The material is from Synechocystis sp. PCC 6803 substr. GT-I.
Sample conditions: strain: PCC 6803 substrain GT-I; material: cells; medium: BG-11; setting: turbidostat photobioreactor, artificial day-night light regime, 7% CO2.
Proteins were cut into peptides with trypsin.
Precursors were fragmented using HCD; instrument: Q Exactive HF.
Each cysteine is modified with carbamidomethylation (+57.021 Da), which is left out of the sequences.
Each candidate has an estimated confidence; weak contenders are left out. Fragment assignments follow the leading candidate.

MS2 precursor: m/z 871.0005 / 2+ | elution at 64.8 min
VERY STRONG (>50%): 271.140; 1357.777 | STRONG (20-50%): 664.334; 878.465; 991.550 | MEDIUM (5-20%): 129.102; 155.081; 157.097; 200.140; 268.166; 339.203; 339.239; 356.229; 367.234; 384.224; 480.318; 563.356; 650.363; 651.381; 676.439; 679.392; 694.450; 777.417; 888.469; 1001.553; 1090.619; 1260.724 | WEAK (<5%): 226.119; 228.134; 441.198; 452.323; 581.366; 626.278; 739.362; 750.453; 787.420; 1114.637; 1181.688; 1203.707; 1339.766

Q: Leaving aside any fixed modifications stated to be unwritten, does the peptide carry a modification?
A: No reportable modification.

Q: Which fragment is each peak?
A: y6 at 664.334; y7 at 777.417; y8 at 878.465; y9 at 991.550; y10 at 1090.619; y11 at 1203.707; y12 at 1260.724; y13 at 1357.777; y13^2+ at 679.392; b2 at 157.097; b3 at 271.140; b4 at 384.224; b7 at 651.381; b8 at 750.453; y13-H2O at 1339.766; a2 at 129.102; a4 at 356.229; internal-PG at 155.081; internal-NL-CO at 200.140; internal-NL at 228.134; internal-LPG at 268.166; internal-PGLV at 367.234; internal-PGLVL at 480.318; internal-PGLVLT at 581.366

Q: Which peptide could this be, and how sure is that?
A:
1. GVNLPGLVLTLPSMTTK: 99%

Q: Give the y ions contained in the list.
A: y6, y7, y8, y9, y10, y11, y12 and y13.

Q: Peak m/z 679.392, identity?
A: mz=679.392; ion=y13^2+; description=the last 13 residues (PGLVLTLPSMTTK), charge 2+